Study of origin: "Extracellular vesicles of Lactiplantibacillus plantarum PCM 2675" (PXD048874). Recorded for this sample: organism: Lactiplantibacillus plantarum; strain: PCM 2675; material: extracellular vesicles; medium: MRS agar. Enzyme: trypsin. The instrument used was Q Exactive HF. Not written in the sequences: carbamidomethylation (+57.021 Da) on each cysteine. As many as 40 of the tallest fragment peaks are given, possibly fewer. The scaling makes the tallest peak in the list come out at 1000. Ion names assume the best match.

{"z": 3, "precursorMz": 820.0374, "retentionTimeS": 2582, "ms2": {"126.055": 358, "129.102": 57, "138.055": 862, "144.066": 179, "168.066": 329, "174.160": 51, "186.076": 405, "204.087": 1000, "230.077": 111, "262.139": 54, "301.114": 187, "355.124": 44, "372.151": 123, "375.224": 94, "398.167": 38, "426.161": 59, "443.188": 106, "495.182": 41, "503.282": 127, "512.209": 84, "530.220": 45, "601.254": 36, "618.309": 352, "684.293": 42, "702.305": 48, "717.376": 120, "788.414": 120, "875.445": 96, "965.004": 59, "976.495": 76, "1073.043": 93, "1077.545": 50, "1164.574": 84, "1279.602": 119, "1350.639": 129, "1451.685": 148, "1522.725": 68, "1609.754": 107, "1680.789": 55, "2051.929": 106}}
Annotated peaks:
- y1-H2O, 129.102
- HexNAc fragment oxonium, 138.055
- HexNAc fragment oxonium, 144.066
- HexNAc-2H2O oxonium, 168.066
- HexNAc-H2O oxonium, 186.076
- HexNAc oxonium, 204.087
- b2, 230.077
- y2, 262.139
- b3, 301.114
- b4-NH3, 355.124
- b4, 372.151
- y3, 375.224
- b5-NH3, 426.161
- b5, 443.188
- y4, 503.282
- b6-H2O, 512.209
- b6, 530.220
- b7, 601.254
- y5, 618.309
- b8-H2O, 684.293
- b8, 702.305
- y6, 717.376
- y7, 788.414
- y8, 875.445
- y9, 976.495
- y10, 1077.545
- y11, 1164.574
- y12, 1279.602
- y13, 1350.639
- y14, 1451.685
- y15, 1522.725
- y16, 1609.754
- y17, 1680.789
- Y0, 2051.929
Putative IDs:
1. DNAAASATADSTTSAVDQLDK with O-linked sugar of composition HexNAc2 (+406.159 Da) (unlocalised), high
Observed mass: 2457.090 Da